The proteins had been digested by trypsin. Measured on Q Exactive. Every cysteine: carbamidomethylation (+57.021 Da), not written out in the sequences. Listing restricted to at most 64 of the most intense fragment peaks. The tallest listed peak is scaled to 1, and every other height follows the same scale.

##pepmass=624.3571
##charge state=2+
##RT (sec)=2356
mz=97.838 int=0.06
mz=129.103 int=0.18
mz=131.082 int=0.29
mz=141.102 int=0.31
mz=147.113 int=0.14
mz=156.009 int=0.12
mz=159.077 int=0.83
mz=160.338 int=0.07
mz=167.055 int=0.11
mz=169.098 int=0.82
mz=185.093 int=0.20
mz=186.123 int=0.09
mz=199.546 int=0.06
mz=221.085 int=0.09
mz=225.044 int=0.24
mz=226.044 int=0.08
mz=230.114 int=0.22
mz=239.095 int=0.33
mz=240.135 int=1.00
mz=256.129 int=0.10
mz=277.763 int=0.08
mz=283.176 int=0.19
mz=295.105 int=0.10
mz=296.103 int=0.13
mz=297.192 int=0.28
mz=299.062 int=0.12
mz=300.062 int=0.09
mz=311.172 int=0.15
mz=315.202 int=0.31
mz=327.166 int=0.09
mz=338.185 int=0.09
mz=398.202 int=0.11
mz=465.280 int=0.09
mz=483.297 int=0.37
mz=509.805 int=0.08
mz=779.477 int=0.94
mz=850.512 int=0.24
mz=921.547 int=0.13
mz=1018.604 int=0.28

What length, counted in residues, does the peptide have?
14 residues long.

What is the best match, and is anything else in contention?
1. SAAPAAPAKPAPAK [secure]

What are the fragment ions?
147.113: y1; 315.202: y3; 483.297: y5; 779.477: y8; 850.512: y9; 921.547: y10; 1018.604: y11; 509.805: y11^2; 159.077: b2; 230.114: b3; 327.166: b4; 398.202: b5; 129.103: y1-H2O; 297.192: y3-H2O; 131.082: a2; 141.102: AP-CO internal; 169.098: AP internal; 240.135: AAP internal; 311.172: AAPA internal; 465.280: PAKPA internal

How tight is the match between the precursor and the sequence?
Calculated m/z 624.3590 implies an error of -3.0 ppm.

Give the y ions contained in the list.
y1, y3, y5, y8, y9, y10 and y11.